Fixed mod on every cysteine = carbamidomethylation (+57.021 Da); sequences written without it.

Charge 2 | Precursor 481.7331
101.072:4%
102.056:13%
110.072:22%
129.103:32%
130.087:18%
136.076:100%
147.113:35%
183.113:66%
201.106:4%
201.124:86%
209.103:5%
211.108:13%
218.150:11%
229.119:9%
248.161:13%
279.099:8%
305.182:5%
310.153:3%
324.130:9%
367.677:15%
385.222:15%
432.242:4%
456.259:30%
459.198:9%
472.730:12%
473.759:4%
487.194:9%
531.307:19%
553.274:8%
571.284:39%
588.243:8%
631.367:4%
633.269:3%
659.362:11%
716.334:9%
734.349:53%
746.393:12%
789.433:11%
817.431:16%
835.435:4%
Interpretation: Q[Deamidated]VYDAHTK - very high, 99%
Chemical formula: C42H63N11O15
Monoisotopic mass: 961.4505 Da
Error: +1.2 ppm
Matched intensity: 74%
Bonds covered: 6 of 7
Species: Homo sapiens
Residues the ladder does not order: Q1-V2
Matched peaks: {"a1": 102.06, "imm. H": 110.07, "y1-H2O": 129.10, "y1-NH3": 130.09, "imm. Y": 136.08, "y1": 147.11, "a2": 201.12, "AH internal": 209.10, "b2-H2O": 211.11, "b2": 229.12, "y2": 248.16, "YD internal": 279.10, "AHT internal": 310.15, "DAH internal": 324.13, "y6++": 367.68, "y3": 385.22, "y4": 456.26, "p-H2O++": 472.73, "YDAH internal": 487.19, "y5-H2O": 553.27, "y5": 571.28, "y6-H2O": 716.33, "y6": 734.35}

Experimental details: Organism of origin: Homo sapiens. Sample conditions: material: cells; extract: HLA class I bound peptides (immunoprecipitation); fraction: SCX fraction 1. Fragmentation = HCD.